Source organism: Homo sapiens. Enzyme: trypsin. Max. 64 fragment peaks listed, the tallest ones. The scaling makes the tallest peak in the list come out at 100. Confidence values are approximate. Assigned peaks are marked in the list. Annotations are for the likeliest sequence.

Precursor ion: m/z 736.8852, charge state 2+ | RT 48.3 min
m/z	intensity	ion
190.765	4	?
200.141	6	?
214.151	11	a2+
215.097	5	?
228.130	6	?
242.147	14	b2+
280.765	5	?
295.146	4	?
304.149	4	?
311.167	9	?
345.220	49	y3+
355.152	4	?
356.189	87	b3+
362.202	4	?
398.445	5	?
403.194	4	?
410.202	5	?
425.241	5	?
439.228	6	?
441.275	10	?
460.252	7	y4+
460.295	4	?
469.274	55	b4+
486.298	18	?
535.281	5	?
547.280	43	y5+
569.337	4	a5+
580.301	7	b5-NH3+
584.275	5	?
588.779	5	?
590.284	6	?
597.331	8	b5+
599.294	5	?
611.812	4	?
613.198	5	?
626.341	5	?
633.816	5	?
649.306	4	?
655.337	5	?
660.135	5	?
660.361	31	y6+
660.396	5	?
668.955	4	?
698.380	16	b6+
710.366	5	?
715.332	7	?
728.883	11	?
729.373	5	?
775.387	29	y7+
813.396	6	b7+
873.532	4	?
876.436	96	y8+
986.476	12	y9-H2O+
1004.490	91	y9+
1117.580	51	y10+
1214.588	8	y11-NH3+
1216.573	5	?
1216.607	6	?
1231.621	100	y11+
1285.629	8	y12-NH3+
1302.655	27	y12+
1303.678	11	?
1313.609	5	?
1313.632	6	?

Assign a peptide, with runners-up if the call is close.
(cam)-IANLQTDLSDGLR
How sure: 0.90

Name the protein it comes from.
Filamin-A (FLNA, P21333), residues 64 to 76.

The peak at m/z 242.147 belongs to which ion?
m/z 242.147 is assigned as b2+, that is, the first 2 residues (IA), charge 1+.

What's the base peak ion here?
m/z 1231.621 = y11+; the last 11 residues (NLQTDLSDGLR), charge 1+.